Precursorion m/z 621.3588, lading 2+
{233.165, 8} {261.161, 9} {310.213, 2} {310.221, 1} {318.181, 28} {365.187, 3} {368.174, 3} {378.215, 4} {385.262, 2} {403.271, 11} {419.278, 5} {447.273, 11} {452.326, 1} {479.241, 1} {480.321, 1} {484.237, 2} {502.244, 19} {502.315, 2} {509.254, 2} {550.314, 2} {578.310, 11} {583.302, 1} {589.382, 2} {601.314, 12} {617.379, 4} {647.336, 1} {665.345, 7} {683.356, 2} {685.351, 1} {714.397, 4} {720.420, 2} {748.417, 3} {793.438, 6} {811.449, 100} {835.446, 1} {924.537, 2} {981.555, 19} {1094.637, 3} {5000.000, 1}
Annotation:
- 365.19: y3+
- 502.24: y4+
- 601.31: y5+
- 714.40: y6+
- 811.45: y7+
- 924.54: y8+
- 981.56: y9+
- 1094.64: y10+
- 261.16: b2+
- 318.18: b3+
- 484.24: y4-H2O+
- 583.30: y5-H2O+
- 793.44: y7-H2O+
- 233.17: a2+
- 310.21: int(PIV)
- 368.17: int(VHM)
- 447.27: int(PIVH)
- 578.31: int(PIVHM)
- 665.35: int(PIVHMS)
Peptide matches:
#1 FLGIPIVHMSK	99%
Modifications: none
Elemental formula: C59H96N14O13S
Calculated mass: 1240.7002 Da
Precursor mass error: +2.3 ppm
Bond coverage: 8 of 10
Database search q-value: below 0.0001
Neutral mass: 1240.703 Da

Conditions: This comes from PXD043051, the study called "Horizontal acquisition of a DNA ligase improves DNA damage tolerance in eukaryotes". The analysed material came from Adineta vaga. Conditions of this sample: material: whole animal soluble protein extract. Digestion was done with trypsin. MS instrument: timsTOF Pro.